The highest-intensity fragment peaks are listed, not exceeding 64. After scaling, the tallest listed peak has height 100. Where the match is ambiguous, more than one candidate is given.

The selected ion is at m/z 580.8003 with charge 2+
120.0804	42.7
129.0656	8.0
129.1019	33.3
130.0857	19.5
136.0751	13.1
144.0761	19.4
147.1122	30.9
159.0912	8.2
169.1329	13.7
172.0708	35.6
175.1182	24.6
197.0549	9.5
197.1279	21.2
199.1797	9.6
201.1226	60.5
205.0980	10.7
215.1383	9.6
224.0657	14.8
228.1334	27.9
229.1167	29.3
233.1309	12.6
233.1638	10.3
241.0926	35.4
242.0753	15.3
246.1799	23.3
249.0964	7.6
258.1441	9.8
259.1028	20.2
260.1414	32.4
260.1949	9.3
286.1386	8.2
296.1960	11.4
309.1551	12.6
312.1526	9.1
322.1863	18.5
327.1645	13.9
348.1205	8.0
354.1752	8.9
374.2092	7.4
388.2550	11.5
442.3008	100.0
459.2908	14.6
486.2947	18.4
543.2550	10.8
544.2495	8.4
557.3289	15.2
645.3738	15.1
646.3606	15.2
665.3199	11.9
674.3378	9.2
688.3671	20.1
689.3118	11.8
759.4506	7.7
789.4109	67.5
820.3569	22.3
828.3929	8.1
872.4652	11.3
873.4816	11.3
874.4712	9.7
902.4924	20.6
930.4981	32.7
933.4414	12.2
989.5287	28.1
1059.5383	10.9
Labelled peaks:
y1-H2O: 129.1019
y1-NH3: 130.0857
a1: 144.0761
y1: 147.1122
b1: 172.0708
b2-H2O: 241.0926
b2-NH3: 242.0753
y2: 246.1799
b2: 259.1028
internal-PVV: 296.1960
internal-DPV: 312.1526
internal-TMD: 348.1205
b3-H2O: 354.1752
y4: 442.3008
y5: 557.3289
y6: 688.3671
y7: 789.4109
y8: 902.4924
y9: 989.5287
Proposed peptides:
1) [+43.0058]-QSLTMDPVVK: 99%
Modified residues: carbamylation on the N-terminus
Formula: C49H85N13O17S
Calculated mass: 1159.5907 Da
Error: -4.0 ppm
Bond coverage: 8 of 9
From protein: Heat shock 70 kDa protein 4 (HSPA4, P34932)
Looks chimeric with: VEGDIWALQK, 2+, precursor 579.81. Ions: b2 229.1167, b3 286.1386, y3 388.2550, y4 459.2908, y5 645.3738, y7 873.4816, y8 930.4981, y9 1059.5383

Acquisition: The sample was prepared from Homo sapiens. Sample details: run type: fraction series; strain: HEK293; material: cells; dose: 1 mg peptide; fraction: 01. The digestion used trypsin. Precursors were fragmented using HCD.